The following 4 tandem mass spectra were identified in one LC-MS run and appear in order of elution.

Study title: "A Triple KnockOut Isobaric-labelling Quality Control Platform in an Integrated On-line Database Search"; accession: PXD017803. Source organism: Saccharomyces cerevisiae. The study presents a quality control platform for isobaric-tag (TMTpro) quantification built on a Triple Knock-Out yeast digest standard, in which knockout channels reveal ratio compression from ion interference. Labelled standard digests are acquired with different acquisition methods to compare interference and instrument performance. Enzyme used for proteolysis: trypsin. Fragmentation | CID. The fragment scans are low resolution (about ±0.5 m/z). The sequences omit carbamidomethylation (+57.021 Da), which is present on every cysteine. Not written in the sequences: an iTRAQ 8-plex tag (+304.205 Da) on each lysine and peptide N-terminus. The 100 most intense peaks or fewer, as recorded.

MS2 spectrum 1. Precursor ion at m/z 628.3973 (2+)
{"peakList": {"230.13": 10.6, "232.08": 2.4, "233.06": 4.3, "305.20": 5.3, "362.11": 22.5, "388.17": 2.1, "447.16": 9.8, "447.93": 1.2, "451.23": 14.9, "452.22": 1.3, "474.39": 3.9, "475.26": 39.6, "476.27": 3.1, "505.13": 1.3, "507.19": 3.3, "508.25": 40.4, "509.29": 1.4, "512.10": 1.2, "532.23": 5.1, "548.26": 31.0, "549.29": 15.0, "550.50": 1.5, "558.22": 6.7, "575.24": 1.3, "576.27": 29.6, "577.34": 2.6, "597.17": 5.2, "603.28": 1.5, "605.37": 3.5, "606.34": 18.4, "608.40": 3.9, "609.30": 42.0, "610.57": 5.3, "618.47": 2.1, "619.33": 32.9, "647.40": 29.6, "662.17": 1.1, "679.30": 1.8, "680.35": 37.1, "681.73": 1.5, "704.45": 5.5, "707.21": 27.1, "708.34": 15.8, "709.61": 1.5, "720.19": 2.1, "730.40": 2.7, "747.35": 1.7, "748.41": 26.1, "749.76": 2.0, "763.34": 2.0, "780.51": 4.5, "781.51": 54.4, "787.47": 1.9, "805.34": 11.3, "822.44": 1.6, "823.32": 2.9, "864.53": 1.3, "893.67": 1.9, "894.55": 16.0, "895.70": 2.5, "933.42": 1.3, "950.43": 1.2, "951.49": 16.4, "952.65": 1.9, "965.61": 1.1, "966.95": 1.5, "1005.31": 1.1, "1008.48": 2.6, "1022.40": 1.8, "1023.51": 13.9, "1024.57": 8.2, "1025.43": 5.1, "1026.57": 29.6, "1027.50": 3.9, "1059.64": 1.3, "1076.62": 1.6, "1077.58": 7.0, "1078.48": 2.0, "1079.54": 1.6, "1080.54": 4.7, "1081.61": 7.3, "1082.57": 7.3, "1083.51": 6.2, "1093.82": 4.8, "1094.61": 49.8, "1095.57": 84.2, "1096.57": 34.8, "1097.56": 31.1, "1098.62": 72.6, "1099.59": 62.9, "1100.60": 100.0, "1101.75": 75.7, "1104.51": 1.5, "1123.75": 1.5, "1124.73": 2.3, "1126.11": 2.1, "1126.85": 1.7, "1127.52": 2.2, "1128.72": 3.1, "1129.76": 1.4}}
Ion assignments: 451.23: y1, 508.25: y2, 609.30: y3, 680.35: y4, 781.51: y5, 894.55: y6, 362.11: b1, 475.26: b2, 576.27: b3, 647.40: b4, 748.41: b5, 805.34: b6, 763.34: y5-18, 558.22: b3-18, 730.40: b5-18, 447.16: a2, 548.26: a3, 619.33: p-18(2+), 452.22: y1 iso1, 476.27: b2 iso1, 509.29: y2 iso1, 577.34: b3 iso1, 895.70: y6 iso1
Call: GLTATGK
Estimated confidence: 99%
Other candidates: none
Bond coverage: 6 of 6; Residues whose order the peaks leave open: none

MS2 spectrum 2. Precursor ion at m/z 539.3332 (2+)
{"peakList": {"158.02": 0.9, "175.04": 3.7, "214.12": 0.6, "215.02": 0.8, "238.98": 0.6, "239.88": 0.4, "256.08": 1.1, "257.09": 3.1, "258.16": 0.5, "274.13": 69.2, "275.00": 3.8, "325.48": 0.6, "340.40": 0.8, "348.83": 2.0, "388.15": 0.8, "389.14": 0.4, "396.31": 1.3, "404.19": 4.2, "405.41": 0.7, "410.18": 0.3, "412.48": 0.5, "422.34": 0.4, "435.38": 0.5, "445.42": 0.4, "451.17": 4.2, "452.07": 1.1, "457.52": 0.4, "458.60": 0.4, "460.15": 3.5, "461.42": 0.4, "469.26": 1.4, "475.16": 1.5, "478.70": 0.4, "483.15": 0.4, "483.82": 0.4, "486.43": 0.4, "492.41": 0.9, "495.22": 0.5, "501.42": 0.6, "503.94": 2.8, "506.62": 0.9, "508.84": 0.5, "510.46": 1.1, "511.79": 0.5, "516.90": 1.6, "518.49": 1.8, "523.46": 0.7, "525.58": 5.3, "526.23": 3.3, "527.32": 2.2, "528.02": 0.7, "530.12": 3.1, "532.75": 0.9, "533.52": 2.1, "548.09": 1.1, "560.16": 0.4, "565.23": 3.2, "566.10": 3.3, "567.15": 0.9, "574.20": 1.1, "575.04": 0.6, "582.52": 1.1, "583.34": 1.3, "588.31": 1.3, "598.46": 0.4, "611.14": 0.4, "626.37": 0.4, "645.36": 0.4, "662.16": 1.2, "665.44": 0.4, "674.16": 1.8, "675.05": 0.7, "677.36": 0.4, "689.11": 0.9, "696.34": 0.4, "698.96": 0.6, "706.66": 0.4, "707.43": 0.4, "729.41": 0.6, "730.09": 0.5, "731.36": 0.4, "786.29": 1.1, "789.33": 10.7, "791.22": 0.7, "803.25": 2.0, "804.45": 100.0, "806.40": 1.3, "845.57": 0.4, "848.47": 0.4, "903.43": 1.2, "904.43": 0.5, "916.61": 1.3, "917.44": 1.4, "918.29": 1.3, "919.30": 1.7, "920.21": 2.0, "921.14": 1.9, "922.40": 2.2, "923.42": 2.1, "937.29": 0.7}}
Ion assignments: 175.04: y1, 274.13: y2, 404.19: b1, 804.45: b5, 257.09: y2-17
Call: VALTDVR
Estimated confidence: 90%
Other candidates: none
Bond coverage: 3 of 6; Residues whose order the peaks leave open: A2-D5

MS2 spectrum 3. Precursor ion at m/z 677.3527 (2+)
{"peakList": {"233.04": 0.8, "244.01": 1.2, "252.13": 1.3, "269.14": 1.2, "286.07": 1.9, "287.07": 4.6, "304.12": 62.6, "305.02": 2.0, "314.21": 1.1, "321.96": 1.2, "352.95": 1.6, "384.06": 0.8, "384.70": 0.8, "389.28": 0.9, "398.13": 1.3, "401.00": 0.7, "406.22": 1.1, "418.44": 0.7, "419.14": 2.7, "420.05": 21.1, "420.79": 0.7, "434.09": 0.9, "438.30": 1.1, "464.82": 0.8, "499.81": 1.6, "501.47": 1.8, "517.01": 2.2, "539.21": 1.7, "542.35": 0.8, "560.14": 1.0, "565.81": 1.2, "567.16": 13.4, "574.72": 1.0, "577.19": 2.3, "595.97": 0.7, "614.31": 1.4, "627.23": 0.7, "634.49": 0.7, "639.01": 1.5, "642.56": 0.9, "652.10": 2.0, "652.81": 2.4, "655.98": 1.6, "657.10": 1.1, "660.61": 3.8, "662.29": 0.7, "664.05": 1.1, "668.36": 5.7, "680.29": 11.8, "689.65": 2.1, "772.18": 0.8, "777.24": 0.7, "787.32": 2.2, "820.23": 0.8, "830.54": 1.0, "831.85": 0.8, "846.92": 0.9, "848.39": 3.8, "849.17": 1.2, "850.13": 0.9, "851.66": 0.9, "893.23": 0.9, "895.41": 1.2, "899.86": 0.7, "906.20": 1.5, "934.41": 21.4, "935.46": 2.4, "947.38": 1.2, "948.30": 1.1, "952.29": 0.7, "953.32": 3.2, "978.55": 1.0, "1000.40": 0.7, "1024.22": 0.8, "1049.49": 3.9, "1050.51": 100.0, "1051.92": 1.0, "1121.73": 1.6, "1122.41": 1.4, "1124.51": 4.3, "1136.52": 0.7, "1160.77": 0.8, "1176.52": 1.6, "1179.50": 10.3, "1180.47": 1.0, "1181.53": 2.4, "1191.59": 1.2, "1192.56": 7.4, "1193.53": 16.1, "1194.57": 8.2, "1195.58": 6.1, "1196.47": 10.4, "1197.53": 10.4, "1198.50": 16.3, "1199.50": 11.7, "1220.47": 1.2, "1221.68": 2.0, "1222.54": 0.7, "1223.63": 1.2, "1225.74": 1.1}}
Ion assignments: 304.12: y2, 419.14: y3, 577.19: y5, 787.32: y7, 934.41: y8, 420.05: b1, 567.16: b2, 680.29: b3, 848.39: b5, 935.46: b6, 1050.51: b7, 1179.50: b8, 287.07: y2-17, 668.36: p-18(2+), 1180.47: b8 iso1
Call: DFLPASDER
Estimated confidence: 99%
Other candidates: none
Bond coverage: 8 of 8; Residues whose order the peaks leave open: none

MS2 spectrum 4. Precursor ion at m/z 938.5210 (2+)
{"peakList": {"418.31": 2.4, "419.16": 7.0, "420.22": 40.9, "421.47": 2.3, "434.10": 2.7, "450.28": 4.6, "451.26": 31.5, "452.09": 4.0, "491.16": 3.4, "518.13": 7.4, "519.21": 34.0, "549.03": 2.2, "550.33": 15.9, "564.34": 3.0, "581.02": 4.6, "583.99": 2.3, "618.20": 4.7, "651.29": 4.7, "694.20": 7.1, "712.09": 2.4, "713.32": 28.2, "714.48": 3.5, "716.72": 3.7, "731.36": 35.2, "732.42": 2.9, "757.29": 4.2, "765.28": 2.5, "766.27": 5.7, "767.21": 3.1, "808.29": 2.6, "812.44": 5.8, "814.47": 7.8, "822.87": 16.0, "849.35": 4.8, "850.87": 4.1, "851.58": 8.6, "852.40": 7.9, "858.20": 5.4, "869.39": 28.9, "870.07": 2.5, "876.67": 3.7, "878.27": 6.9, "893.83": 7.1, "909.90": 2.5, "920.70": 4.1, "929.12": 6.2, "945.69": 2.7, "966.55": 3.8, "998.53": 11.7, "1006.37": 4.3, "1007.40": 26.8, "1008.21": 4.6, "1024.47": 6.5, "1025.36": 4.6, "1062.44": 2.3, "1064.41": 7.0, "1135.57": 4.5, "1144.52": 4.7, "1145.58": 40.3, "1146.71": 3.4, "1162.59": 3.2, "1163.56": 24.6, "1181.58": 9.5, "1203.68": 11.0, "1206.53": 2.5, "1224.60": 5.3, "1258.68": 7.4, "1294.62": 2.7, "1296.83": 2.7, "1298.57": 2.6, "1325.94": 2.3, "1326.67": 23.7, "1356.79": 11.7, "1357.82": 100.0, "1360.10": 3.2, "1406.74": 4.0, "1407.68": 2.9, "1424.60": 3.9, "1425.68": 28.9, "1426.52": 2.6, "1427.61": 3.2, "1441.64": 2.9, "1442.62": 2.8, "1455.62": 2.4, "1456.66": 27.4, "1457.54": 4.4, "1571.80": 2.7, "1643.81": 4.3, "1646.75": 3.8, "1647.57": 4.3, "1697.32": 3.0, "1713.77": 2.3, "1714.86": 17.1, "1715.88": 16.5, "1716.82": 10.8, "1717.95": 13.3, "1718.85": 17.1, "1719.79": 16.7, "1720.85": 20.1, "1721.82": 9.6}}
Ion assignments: 451.26: y1, 550.33: y2, 812.44: y4, 869.39: y5, 998.53: y6, 1145.58: y7, 1357.82: y9, 1456.66: y10, 420.22: b1, 519.21: b2, 731.36: b4, 1007.40: b6, 1064.41: b7, 1163.56: b8, 1326.67: b9, 1425.68: b10, 1135.57: a8, 1298.57: a9, 713.32: b4-18 or y3, 452.09: y1 iso1, 732.42: b4 iso1, 1008.21: b6 iso1, 1146.71: y7 iso1, 1426.52: b10 iso1, 1457.54: y10 iso1
Call: DVPDFEGVYVK
Estimated confidence: 99%
Other candidates: none
Bond coverage: 9 of 10; Residues whose order the peaks leave open: P3-D4